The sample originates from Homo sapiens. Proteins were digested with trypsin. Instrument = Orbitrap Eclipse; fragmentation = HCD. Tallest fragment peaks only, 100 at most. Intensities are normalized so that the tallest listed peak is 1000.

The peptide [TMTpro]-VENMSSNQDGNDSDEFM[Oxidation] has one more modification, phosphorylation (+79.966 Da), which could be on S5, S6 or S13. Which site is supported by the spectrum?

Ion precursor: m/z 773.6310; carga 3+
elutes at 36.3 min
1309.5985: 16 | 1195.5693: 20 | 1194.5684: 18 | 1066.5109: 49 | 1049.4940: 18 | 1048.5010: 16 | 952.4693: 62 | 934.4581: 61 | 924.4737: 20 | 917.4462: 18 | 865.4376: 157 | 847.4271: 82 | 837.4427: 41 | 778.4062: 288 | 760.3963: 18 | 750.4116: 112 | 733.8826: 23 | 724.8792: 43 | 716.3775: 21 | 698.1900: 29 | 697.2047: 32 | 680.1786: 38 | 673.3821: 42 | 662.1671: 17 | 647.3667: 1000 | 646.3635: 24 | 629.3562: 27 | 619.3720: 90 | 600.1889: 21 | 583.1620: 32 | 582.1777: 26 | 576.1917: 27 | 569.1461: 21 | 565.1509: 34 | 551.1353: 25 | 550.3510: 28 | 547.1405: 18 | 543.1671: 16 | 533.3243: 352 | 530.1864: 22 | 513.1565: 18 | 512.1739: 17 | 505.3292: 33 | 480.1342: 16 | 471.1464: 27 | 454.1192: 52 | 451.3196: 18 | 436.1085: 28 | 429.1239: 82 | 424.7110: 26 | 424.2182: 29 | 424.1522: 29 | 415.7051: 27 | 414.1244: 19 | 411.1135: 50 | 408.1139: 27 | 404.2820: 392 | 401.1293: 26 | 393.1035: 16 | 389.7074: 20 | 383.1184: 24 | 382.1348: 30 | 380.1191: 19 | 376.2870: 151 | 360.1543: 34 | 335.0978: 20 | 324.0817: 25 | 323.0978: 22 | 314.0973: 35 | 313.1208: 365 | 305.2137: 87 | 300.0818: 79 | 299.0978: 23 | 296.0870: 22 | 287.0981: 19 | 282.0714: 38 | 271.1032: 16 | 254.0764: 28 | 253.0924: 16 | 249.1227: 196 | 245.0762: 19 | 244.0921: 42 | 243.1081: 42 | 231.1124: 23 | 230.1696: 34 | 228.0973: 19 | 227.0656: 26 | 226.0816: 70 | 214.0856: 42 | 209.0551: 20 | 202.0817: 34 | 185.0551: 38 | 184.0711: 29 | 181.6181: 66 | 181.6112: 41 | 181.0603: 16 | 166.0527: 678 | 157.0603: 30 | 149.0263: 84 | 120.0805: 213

With the modification at S13, the peptide reads [TMTpro]-VENMSSNQDGNDS[Phospho]DEFM[Oxidation]. The assignment to S13 agrees with b(6) at 952.4693, b(7) at 1066.5109 and b(8) at 1194.5684, while the assignment to S6 does not. For b(5) at 865.4376, b(6) at 952.4693 and b(7) at 1066.5109, S13 gives a match and placement on S5 gives none.

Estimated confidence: 99%
Peaks accounted for:
166.05 y(1)
313.12 y(2)
404.28 b(1)
533.32 b(2)
647.37 b(3)
778.41 b(4)
865.44 b(5)
952.47 b(6)
1066.51 b(7)
1194.57 b(8)
1309.60 b(9)
249.12 y(2)-CH4SO
424.15 y(3)-H2O
629.36 b(3)-H2O
760.40 b(4)-H2O
847.43 b(5)-H2O
934.46 b(6)-H2O
1048.50 b(7)-H2O
1049.49 b(7)-NH3
376.29 a(1)
505.33 a(2)
619.37 a(3)
750.41 a(4)
837.44 a(5)
924.47 a(6)
184.07 internal SN-H2O
202.08 internal SN
226.08 internal EN-H2O
227.07 internal DE-H2O
243.11 internal NQ
244.09 internal EN
245.08 internal DE
287.10 internal DGN
120.08 imm(F)
305.21 intact tag
1195.57 b(8) M+1